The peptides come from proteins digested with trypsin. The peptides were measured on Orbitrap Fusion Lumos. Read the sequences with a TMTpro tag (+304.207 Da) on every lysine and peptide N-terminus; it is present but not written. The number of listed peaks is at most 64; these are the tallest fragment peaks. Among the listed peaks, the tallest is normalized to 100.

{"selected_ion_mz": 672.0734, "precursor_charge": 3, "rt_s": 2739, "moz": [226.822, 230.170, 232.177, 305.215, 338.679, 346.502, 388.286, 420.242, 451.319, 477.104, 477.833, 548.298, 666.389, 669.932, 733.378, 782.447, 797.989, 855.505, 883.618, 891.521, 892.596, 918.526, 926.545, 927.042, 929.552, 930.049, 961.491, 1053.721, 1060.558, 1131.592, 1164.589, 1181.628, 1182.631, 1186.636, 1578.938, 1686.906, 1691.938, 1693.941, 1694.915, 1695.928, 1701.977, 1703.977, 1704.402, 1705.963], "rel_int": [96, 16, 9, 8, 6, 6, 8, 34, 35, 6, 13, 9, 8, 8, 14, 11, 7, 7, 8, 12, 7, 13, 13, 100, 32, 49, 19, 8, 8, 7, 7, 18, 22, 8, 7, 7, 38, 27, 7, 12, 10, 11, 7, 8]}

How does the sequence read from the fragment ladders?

From precursor m/z 672.0734 and charge 3+, the neutral mass comes to 2013.198 Da.

y series, C-terminal residue first, counted from water plus a proton (19.018):
y1 451.319: +432.301 = K(+304.21)
y2 883.618: +432.299 = K(+304.21)
y4 1053.721: +170.103 = a gap consistent with A + V, or G + L/I
Step from the last y ion to MH+: 960.48 = a gap that this step does not resolve

b fragments, read from the N-terminus, starting with one proton (1.007):
b1 420.242: +419.235 = D with the terminal +304.21
b2 548.298: +128.056 = Q
b4 733.378: +185.080 = a gap consistent with A + N, or G + Q
b6 961.491: +228.113 = a gap consistent with D + L/I, or E + V, or M + P
b7 1060.558: +99.067 = V
b8 1131.592: +71.034 = A
What remains between the final b ion and the whole peptide (MH+, less water)? 864.60 = a mass that would fit K(+304.21) + K(+304.21)

Sequence with mass gaps: DQ[185.080 Da][228.113 Da]VAKK.

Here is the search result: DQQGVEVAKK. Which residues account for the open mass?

Gap 185.080 -> QG (185.080)
Gap 228.113 -> VE (228.111)
The peptide's calculated mass is 2013.204 Da.

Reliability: 99%
Annotated peaks: cleaved tag at 305.215, b1 at 420.242, y1 at 451.319, y3 2+ at 477.833, b2 at 548.298, y7 2+ at 669.932, b4 at 733.378, b9 2+ at 782.447, y9 2+ at 797.989, y2 at 883.618, b6 at 961.491, y4 at 1053.721, b7 at 1060.558, b8 at 1131.592